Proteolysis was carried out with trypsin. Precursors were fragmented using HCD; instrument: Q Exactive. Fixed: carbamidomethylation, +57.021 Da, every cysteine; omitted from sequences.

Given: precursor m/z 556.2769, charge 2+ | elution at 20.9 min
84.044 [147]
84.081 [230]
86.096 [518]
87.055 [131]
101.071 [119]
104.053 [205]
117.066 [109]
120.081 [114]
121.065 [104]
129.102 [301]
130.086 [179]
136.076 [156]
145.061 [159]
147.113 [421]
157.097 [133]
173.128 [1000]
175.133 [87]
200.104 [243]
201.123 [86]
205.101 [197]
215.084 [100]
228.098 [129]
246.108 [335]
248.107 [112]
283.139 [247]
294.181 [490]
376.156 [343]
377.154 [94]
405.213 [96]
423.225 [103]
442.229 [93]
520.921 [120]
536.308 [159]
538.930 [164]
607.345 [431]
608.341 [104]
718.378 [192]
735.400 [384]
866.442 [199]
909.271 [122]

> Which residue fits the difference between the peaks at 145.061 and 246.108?
The residue mass of threonine (T) is 101.048, which matches the gap of 101.047.

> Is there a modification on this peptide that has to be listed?
No modifications to list.

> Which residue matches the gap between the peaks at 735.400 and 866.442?
Difference 131.042, in line with methionine (M) (residue mass 131.040).

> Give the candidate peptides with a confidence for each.
SGTMQALEFK, firm, 99%

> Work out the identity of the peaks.
84.044	imm. E-H2O
84.081	imm. K-NH3
86.096	imm. L/I
101.071	imm. Q
104.053	imm. M
117.066	a2
120.081	imm. F
129.102	y1-H2O
130.086	y1-NH3
145.061	b2
147.113	y1
200.104	QA internal
228.098	b3-H2O
246.108	b3
294.181	y2
405.213	y3-H2O
423.225	y3
442.229	QALE internal
536.308	y4
607.345	y5
718.378	y6-NH3
735.400	y6
866.442	y7

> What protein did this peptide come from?
Jacalin-related lectin 10 (JAL10, Q8GWI7, Arabidopsis thaliana), residues 108 to 117; the same sequence is also encoded elsewhere (other genes: 3).

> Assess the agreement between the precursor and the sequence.
The expected m/z is 556.2762, making the error +1.2 ppm.